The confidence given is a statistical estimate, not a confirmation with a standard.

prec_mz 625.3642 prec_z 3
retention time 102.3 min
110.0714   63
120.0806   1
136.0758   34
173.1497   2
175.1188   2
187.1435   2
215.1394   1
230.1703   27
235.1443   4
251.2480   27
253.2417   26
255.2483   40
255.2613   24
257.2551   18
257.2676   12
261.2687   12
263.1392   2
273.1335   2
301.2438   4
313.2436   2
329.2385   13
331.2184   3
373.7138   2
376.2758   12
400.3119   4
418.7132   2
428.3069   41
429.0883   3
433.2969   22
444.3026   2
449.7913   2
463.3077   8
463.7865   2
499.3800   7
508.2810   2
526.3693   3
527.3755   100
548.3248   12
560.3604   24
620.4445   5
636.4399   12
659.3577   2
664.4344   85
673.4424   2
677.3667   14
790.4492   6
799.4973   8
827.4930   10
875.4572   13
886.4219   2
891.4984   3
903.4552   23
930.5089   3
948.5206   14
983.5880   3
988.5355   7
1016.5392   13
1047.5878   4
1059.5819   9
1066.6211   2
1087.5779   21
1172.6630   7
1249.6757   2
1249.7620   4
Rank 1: [+229.1629]-VVVHYVGTLEDGK[+229.1629]
Chance of being right: 0.99
Mods: a TMT 6/10/11-plex tag on the N-terminus and a TMT 6/10/11-plex tag on K13; Molecular formula: C80[13C]8H142N18[15N]2O24; Calculated monoisotopic mass: 1873.0715 Da; Precursor error: -0.4 ppm
Annotation:
y1	376.2758
y2	433.2969
y3	548.3248
y4	677.3667
y5	790.4492
y6	891.4984
y7	948.5206
y8	1047.5878
b1	329.2385
b2	428.3069
b3	527.3755
b4	664.4344
b5	827.4930
b6++	463.7865
b7	983.5880
y4-H2O	659.3577
y7-H2O	930.5089
b8-H2O	1066.6211
a1	301.2438
a2	400.3119
a3	499.3800
a4	636.4399
a5	799.4973
int(TL-CO)	187.1435
int(TL)	215.1394
int(YV-CO)	235.1443
int(YV)	263.1392
imm. H	110.0714
imm. Y	136.0758
intact tag	230.1703

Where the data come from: The biological material was derived from Cyprinodon variegatus. Liver proteins extracted in urea/thiourea/CHAPS by sonication, acetone precipitated, trypsin digested, TMT10-plex labelled, pooled, high-pH reversed-phase fractionated into 8 fractions; nanoLC (EASY-nLC) ESI-MS/MS on LTQ Orbitrap Elite. Experimental condition: run type: fraction series; material: liver; sex: male; TMT mix: 5 ethinyl estradiol 100 ng/L pools and 5 solvent control (DMSO) pools; time: 7 days exposure. Protease used: trypsin. Instrument = LTQ Orbitrap Elite.